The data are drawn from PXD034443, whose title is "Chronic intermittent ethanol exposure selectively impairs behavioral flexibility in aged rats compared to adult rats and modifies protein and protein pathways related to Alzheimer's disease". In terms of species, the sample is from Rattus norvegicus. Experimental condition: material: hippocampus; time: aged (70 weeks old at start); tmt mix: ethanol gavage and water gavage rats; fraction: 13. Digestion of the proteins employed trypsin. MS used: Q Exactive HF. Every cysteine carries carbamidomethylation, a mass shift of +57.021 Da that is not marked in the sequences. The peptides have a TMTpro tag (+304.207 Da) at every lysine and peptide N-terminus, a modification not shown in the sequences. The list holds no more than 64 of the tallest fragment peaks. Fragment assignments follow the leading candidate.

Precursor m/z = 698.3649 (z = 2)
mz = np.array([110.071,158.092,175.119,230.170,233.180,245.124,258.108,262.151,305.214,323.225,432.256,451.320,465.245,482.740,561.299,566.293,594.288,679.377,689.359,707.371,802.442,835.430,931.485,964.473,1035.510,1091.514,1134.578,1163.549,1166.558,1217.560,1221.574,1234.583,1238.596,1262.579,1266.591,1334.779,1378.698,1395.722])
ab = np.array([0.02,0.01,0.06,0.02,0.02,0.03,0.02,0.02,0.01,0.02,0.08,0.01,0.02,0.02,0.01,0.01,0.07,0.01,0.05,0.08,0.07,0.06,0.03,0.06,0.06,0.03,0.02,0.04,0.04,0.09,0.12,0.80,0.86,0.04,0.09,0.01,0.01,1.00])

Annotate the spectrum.
158.092 -> y1-NH3 | 175.119 -> y1 | 245.124 -> y2-NH3 | 262.151 -> y2 | 305.214 -> whole tag | 432.256 -> y4 | 465.245 -> b1 | 561.299 -> y5 | 566.293 -> a2 | 594.288 -> b2 | 679.377 -> a3 | 689.359 -> y6 | 707.371 -> b3 | 802.442 -> y7 | 835.430 -> b4 | 931.485 -> y8 | 964.473 -> b5 | 1035.510 -> b6 | 1134.578 -> b7 | 1395.722 -> precursor

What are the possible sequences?
CEIQEAVSR (99%)

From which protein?
RAB GTPase activating protein 1 (Rabgap1, D3ZX42), residues 246 to 254 (other genes whose proteins hold it: 1).

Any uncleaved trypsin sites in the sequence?
No missed cleavages.

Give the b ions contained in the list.
b1, b2, b3, b4, b5, b6 and b7.

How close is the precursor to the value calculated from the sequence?
With a calculated m/z of 698.3647, the error comes to +0.3 ppm.